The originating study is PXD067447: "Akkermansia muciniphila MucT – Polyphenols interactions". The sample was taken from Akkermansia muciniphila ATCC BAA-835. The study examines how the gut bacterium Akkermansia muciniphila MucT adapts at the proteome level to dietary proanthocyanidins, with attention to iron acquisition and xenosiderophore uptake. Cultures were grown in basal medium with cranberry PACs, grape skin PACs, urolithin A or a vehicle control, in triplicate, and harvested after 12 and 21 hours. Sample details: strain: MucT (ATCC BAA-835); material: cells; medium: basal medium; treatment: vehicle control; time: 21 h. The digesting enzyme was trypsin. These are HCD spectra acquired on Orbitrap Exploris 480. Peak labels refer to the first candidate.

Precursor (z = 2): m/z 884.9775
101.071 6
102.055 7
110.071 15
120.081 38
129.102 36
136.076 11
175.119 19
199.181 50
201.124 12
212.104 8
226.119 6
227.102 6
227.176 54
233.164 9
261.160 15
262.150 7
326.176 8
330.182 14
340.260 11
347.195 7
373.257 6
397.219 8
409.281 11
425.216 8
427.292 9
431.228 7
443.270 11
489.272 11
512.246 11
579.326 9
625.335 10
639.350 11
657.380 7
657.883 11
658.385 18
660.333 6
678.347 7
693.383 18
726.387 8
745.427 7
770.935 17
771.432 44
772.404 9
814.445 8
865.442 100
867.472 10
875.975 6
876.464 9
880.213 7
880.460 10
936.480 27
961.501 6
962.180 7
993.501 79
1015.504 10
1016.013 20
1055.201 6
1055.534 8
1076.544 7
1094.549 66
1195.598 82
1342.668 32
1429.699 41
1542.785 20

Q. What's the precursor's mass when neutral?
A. 1767.940 Da. Working: subtract the proton mass 1.00728 from the m/z, then multiply by 2.

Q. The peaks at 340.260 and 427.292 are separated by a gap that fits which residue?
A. Delta = 87.032; match: serine (S) (residue mass 87.032).

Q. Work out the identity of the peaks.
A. 175.119 -> y1, 262.150 -> y2, 425.216 -> y3, 639.350 -> y5, 865.442 -> y7, 936.480 -> y8, 993.501 -> y9, 1094.549 -> y10, 1195.598 -> y11, 1342.668 -> y12, 1429.699 -> y13, 1542.785 -> y14, 227.176 -> b2, 340.260 -> b3, 427.292 -> b4, 1076.544 -> y10-H2O, 409.281 -> b4-H2O, 199.181 -> a2, 875.975 -> p-H2O++, 876.464 -> p-NH3++, 201.124 -> internal LS, 226.119 -> internal GAP, 227.102 -> internal PE, 102.055 -> immonium E, 120.081 -> immonium F, 136.076 -> immonium Y

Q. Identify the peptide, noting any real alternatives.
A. LILSFTTGAPETLYSR
Est. probability: 0.99
Close rivals: -